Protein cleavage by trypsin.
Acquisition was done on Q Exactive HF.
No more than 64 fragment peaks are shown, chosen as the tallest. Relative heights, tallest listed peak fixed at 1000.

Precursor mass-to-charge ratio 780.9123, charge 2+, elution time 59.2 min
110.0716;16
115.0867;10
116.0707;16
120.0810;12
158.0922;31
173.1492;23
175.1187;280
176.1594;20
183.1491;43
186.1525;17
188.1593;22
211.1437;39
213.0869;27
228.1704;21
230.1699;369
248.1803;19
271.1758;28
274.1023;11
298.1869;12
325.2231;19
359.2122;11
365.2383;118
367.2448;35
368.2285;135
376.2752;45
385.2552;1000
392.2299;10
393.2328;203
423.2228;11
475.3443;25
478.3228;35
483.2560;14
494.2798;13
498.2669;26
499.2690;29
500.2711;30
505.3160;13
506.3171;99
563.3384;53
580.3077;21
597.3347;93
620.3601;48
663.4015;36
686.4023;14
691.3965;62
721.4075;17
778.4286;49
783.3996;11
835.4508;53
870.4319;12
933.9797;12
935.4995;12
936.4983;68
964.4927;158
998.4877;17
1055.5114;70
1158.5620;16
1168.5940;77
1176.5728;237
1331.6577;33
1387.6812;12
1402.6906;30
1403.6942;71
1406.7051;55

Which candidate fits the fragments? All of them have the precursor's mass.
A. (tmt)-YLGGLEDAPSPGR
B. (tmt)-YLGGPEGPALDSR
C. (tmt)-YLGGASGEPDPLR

C, that is, (tmt)-YLGGASGEPDPLR. Matches among the b and y ions: 8 for A, 8 for B and 17 for C.

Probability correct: 99%
Fragment matches: y3 = 385.2552; whole tag = 230.1699; y1 = 175.1187; b10 = 1176.5728; b1 = 393.2328; b8 = 964.4927; y3-NH3 = 368.2285; a1 = 365.2383; b2 = 506.3171; y5 = 597.3347; y12 = 1168.5940; y11 = 1055.5114; a8 = 936.4983; b5 = 691.3965; b7 = 835.4508; b3 = 563.3384; b6 = 778.4286; b4 = 620.3601; int(PL-CO) = 183.1491; int(PL) = 211.1437; a5 = 663.4015; y3-H2O = 367.2448; a2 = 478.3228; y1-NH3 = 158.0922; y2-NH3 = 271.1758; int(PD) = 213.0869; y5-NH3 = 580.3077; y10 = 998.4877; b10-H2O = 1158.5620; y4-NH3 = 483.2560; y8 = 870.4319; int(PDPL) = 423.2228; int(SGE) = 274.1023; y7 = 783.3996